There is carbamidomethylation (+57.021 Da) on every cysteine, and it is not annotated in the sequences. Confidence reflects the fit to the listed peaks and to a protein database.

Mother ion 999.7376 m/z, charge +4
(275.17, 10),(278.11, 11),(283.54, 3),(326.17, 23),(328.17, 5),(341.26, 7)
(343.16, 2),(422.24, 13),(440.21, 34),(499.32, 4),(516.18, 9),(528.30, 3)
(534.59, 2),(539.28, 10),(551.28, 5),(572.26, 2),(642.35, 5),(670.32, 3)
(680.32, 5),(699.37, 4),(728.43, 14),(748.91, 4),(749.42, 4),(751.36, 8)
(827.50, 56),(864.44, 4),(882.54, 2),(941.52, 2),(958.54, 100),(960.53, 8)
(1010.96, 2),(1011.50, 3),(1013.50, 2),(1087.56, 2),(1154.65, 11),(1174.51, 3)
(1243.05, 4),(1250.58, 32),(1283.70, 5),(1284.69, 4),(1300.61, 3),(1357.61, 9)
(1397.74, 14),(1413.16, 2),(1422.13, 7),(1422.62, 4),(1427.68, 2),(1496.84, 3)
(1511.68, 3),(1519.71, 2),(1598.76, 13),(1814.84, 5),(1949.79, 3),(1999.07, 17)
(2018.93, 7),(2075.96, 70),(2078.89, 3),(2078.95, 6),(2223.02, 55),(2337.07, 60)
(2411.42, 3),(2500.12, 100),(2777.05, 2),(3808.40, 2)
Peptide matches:
  KVLGTTQVMPVENVYNFGGFTDGDRCVFLAEEFGAK, probability 99%
Mods: only the fixed ones; Calculated monoisotopic mass: 3994.9234 Da; Precursor mass error: -0.5 ppm; Matched intensity: 85%; Protein: 6-hydroxymethyl-7,8-dihydropterin pyrophosphokinase (mptE, A0A060HSY3); Protein positions: 140-175
Labelled peaks: 275.17: y3; 278.11: internal YN; 326.17: internal PVE; 341.26: b3; 343.16: internal VEN; 422.24: y4; 440.21: internal PVEN; 499.32: b5; 528.30: b10^2+; 539.28: internal PVENV; 551.28: y5; 642.35: b12^2+; 680.32: y6; 699.37: b13^2+; 728.43: b7; 748.91: b14^2+; 751.36: y7; 827.50: b8; 864.44: y8; 941.52: b9-NH3; 958.54: b9; 1011.50: y9; 1154.65: b11; 1250.58: y22^2+; 1283.70: b12; 1397.74: b13; 1413.16: y25-NH3^2+; 1496.84: b14; 1519.71: y27^2+; 1598.76: y14; 1814.84: y16; 2018.93: y18; 2075.96: y19; 2223.02: y20; 2337.07: y21; 2500.12: y22

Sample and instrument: The analysed material came from Nitrososphaera viennensis EN76. Experimental condition: strain: EN76; material: cells; treatment: copper limitation (TETA chelator); time: 13 days; extract: TRIzol protein extract. For digestion, trypsin was used. The mass spectrometer was Q Exactive Plus. Peaks come from MaxQuant's processed lists, in which most multiply charged fragments are given as 1+.